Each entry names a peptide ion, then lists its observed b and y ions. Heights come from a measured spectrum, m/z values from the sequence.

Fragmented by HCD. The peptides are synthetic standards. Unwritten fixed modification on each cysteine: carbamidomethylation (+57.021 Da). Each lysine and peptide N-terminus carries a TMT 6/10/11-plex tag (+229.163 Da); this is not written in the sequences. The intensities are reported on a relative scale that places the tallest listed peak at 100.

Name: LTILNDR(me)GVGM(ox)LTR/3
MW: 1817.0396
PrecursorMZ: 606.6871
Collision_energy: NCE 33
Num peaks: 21
175.119 98 y1+
276.167 11 y2+
343.254 38 b1+
389.251 15 y3+
444.302 20 b2+
460.261 100 y8++
517.774 10 y9++
535.332 27 b7++
557.386 54 b3+
563.843 10 b8++
593.308 25 y5+
613.377 9 b9++
641.888 37 b10++
670.470 27 b4+
715.405 47 b11++
738.404 20 y13++
749.397 37 y7+
771.947 43 b12++
784.513 12 b5+
822.471 45 b13++
899.540 64 b6+

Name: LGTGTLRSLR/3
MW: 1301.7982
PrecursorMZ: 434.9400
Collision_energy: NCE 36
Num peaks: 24
175.119 100 y1+
266.172 5 y4++
288.203 14 y2+
322.714 12 y5++
343.254 27 b1+
373.238 3 y6++
375.235 66 y3+
400.276 46 b2+
401.748 8 y7++
452.272 6 y8++
464.793 32 b7++
480.783 56 y9++
501.323 38 b3+
508.309 29 b8++
531.336 4 y4+
558.345 77 b4+
564.851 35 b9++
644.420 2 y5+
659.393 52 b5+
745.468 3 y6+
772.477 8 b6+
802.489 3 y7+
903.537 2 y8+
960.559 10 y9+

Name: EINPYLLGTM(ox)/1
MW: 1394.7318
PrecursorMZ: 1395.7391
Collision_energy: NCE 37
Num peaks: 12
166.053 3 y1+
267.101 2 y2+
324.122 2 y3+
359.213 63 b1+
437.206 2 y4+
472.297 42 b2+
586.340 100 b3+
683.393 29 b4+
846.456 59 b5+
959.540 27 b6+
1072.624 7 b7+
1129.646 3 b8+

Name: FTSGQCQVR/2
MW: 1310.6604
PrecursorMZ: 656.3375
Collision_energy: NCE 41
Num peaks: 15
175.119 100 y1+
274.187 16 y2+
377.239 35 b1+
402.246 12 y3+
478.286 24 b2+
562.277 10 y4+
565.318 30 b3+
622.340 33 b4+
690.335 4 y5+
747.357 14 y6+
750.398 72 b5+
834.389 26 y7+
910.429 19 b6+
935.436 45 y8+
1038.488 13 b7+

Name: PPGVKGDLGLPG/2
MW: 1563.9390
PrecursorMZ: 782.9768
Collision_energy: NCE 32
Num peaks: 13
173.092 12 y2+
555.340 40 b7++
580.366 2 b4+
611.882 7 b8++
640.392 44 b9++
696.934 100 b10++
745.461 3 b11++
985.588 2 y8+
1109.672 2 b7+
1141.678 1 y10+
1238.731 7 y11+
1279.777 3 b9+
1392.861 6 b10+

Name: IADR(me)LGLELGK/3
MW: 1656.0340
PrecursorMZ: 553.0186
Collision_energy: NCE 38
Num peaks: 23
217.152 2 y2++
273.694 3 y3++
343.254 19 b1+
350.221 16 b4++
376.276 19 y1+
406.763 3 b5++
414.291 12 b2+
433.297 100 y2+
491.816 4 b7++
529.318 53 b3+
546.381 76 y3+
556.337 31 b8++
564.869 47 y8++
612.879 5 b9++
622.382 2 y9++
641.390 5 b10++
657.901 19 y10++
675.424 30 y4+
699.435 2 b4+
788.508 7 y5+
845.529 18 y6+
958.613 7 y7+
1111.667 4 b8+

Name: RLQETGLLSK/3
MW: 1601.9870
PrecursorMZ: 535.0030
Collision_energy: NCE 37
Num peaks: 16
193.639 4 b1++
314.211 8 b3++
376.276 23 y1+
378.732 15 b4++
429.256 8 b5++
457.766 35 b6++
463.308 100 y2+
514.309 42 b7++
570.851 19 b8++
576.392 58 y3+
614.367 4 b9++
689.476 8 y4+
746.497 15 y5+
847.545 8 y6+
914.526 12 b6+
1027.610 8 b7+

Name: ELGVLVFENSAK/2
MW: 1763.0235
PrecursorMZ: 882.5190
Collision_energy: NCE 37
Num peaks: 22
359.213 87 b1+
376.276 52 y1+
447.313 28 y2+
472.297 40 b2+
529.318 83 b3+
534.345 28 y3+
628.387 100 b4+
648.388 42 y4+
741.471 98 b5+
777.430 31 y5+
840.539 63 b6+
924.499 65 y6+
987.608 18 b7+
1023.567 38 y7+
1116.650 16 b8+
1136.651 36 y8+
1230.693 9 b9+
1235.720 7 y9+
1292.741 21 y10+
1317.725 5 b10+
1388.762 5 b11+
1405.825 15 y11+